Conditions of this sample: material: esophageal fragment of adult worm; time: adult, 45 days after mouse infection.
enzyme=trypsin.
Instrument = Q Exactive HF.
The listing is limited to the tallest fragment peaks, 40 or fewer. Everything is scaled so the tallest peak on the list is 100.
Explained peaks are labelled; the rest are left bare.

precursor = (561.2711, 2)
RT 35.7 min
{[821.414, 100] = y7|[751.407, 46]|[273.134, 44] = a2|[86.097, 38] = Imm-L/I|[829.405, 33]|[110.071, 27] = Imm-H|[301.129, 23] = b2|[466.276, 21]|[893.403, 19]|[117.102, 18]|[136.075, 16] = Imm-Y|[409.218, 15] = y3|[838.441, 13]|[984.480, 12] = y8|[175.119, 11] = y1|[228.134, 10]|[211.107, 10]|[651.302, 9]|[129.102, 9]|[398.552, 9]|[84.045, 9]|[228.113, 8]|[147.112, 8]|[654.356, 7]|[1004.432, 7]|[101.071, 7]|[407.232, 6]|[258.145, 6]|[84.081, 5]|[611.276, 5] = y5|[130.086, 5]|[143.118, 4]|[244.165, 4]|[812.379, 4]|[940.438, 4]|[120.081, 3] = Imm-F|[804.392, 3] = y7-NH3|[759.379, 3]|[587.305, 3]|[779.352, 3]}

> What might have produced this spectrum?
HYPISDFSR, 99%
Looks chimeric with: LGLSPSTPPPR/2 at m/z 561.32, with y4 466.276, y6 654.356, y7 751.407, y8 838.441